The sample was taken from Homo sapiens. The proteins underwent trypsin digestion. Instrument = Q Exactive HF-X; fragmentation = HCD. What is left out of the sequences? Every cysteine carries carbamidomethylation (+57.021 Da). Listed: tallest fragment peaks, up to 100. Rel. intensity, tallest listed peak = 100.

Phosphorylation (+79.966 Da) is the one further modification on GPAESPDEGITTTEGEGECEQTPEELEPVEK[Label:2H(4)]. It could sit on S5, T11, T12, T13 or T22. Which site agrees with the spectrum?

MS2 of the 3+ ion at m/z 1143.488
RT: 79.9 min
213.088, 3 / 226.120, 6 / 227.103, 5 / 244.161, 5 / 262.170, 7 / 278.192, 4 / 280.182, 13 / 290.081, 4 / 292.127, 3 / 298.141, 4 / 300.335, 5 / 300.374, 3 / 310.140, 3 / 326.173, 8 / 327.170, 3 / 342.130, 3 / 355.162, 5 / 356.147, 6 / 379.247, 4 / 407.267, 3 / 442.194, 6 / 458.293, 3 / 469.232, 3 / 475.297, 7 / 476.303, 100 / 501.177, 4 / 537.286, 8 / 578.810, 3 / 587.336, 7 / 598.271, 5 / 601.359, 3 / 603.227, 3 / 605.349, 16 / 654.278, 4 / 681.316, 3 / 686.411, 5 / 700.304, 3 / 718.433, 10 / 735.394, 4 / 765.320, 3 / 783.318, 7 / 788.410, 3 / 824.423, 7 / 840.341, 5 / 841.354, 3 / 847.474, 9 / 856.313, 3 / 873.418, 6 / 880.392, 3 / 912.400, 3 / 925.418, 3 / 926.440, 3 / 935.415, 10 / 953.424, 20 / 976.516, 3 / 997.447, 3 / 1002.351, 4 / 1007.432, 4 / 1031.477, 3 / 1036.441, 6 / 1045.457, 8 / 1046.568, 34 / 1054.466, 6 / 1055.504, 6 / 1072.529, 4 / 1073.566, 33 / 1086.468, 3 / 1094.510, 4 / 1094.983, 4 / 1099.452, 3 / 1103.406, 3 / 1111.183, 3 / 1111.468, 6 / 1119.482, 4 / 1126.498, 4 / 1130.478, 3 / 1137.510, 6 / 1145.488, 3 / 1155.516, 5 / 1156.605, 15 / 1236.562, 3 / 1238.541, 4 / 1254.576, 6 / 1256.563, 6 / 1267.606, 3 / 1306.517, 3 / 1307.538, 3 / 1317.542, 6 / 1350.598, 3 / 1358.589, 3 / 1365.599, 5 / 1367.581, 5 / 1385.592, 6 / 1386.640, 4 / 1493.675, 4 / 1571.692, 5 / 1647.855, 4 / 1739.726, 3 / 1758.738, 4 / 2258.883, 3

y10 at 1254.576, b13 at 1256.563 and b14 at 1385.592 can be matched with the modification on T22, but not with it on T13. A fit to y10 at 1254.576, b13 at 1256.563 and b14 at 1385.592 is obtained with T22 and not with T12. There is a fit between y10 at 1254.576, b13 at 1256.563 and b14 at 1385.592 and T22, and none between y10 at 1254.576, b13 at 1256.563 and b14 at 1385.592 and T11. Answer: T22 (GPAESPDEGITTTEGEGECEQT[Phospho]PEELEPVEK[Label:2H(4)]).

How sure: 99%
Matched peaks: 280.182 y2 +EK[Label:2H(4)], 379.247 y3 +V, 476.303 y4 +P, 605.349 y5 +E, 718.433 y6 +L, 847.474 y7 +E, 976.516 y8 +E, 1073.566 y9 +P, 537.286 y9(2+), 1254.576 y10 +T[Phospho], 1238.541 y21(2+), 226.120 b3 +GPA, 355.162 b4 +E, 442.194 b5 +S, 654.278 b7 +PD, 783.318 b8 +E, 840.341 b9 +G, 953.424 b10 +I, 1054.466 b11 +T, 1155.516 b12 +T, 1256.563 b13 +T, 1385.592 b14 +E, 1571.692 b16 +GE, 262.170 y2-H2O, 458.293 y4-H2O, 587.336 y5-H2O, 1156.605 y10-H3PO4, 1236.562 y10-H2O, 578.810 y10-H3PO4(2+), 1365.599 y11-NH3, 1493.675 y12-H2O, 880.392 y15-H3PO4(2+), 765.320 b8-H2O, 935.415 b10-H2O, 1036.441 b11-H2O, 1137.510 b12-H2O, 1367.581 b14-H2O, 1739.726 b18-H2O, 327.170 a4, 213.088 int. PD, 227.103 int. PE, 290.081 int. EC, 298.141 int. PAE, 326.173 int. EPV, 342.130 int. PDE, 356.147 int. PEE, 469.232 int. PEEL, 598.271 int. PEELE